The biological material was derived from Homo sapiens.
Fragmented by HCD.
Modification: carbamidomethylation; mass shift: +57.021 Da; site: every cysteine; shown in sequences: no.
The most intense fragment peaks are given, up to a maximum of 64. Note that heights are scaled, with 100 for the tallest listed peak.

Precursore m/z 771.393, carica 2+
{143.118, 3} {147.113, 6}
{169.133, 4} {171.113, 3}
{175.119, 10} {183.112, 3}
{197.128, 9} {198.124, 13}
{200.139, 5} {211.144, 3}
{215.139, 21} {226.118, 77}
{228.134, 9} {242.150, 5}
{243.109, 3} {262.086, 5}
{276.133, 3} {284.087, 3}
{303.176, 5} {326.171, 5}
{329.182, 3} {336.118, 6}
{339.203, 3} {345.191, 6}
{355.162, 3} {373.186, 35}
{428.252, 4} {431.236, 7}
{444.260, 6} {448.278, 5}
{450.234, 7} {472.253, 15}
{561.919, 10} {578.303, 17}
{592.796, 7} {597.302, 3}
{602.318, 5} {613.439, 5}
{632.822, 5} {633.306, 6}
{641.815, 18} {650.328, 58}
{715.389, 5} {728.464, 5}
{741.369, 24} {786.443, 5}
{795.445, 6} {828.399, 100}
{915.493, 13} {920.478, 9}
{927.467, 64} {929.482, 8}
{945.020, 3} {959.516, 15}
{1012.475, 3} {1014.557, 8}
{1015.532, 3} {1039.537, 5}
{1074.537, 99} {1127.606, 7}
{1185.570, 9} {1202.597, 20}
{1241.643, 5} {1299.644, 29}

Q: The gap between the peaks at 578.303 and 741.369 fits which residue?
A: The gap equals 163.066 and corresponds to tyrosine (Y), which has a residue mass of 163.063.

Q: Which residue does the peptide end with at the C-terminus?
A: Arginine, R.

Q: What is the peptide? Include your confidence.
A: ELPQFVSYFQQR
Assignment confidence: 0.99

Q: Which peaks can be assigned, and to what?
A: 175.119 (y1); 198.124 (int. PQ-CO); 211.144 (int. LP); 215.139 (a2); 226.118 (int. PQ); 276.133 (int. QF); 303.176 (y2); 339.203 (int. LPQ); 373.186 (int. PQF); 431.236 (y3); 450.234 (b4-H2O); 472.253 (int. PQFV); 578.303 (y4); 592.796 (y9-H2O(2+)); 597.302 (b5-H2O); 641.815 (y10-NH3(2+)); 650.328 (y10(2+)); 741.369 (y5); 828.399 (y6); 927.467 (y7); 1074.537 (y8); 1185.570 (y9-NH3); 1202.597 (y9); 1299.644 (y10)

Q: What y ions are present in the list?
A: y1, y2, y3, y4, y5, y6, y7, y8, y9 and y10.

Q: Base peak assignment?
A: Ion y6 is the peak at m/z 828.399: the last 6 residues (SYFQQR), charge 1+.

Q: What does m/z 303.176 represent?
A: The ion at m/z 303.176 is y2, corresponding to the last 2 residues (QR), charge 1+.

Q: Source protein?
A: Tubulin--tyrosine ligase-like protein 12 (TTLL12, Q14166), residues 396 to 407.